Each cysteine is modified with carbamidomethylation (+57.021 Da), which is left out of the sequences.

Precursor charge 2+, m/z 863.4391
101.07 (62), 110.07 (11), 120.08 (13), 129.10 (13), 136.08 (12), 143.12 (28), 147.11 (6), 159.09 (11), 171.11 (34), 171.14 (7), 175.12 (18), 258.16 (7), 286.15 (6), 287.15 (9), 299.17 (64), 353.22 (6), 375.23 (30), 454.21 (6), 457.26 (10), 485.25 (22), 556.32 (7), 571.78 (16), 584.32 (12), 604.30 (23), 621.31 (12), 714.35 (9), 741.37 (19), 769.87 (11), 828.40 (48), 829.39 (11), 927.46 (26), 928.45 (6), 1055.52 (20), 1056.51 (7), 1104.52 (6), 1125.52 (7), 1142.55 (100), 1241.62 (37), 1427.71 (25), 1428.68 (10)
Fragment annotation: y1 at 175.12 | y11 at 1142.55 | y11++ at 571.78 | y12 at 1241.62 | y12++ at 621.31 | y13 at 1427.71 | y13++ at 714.35 | b2 at 171.11 | b3 at 299.17 | b4 at 485.25 | b5 at 584.32 | y2-H2O at 258.16 | y11-NH3 at 1125.52 | y14-NH3++ at 769.87 | a2 at 143.12 | a4 at 457.26 | a5 at 556.32 | int. WV at 286.15 | imm Q at 101.07 | imm Y at 136.08 | imm W at 159.09
Candidates, best first:
1) GLQWVTYISNGGSSTR 45%

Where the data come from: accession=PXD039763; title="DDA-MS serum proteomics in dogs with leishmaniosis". The sample was sourced from Canis lupus familiaris. Conditions of this sample: material: serum; extract: SCX elution 100 mM NH4HCO3. Digestion: trypsin. MS/MS acquired on Q Exactive.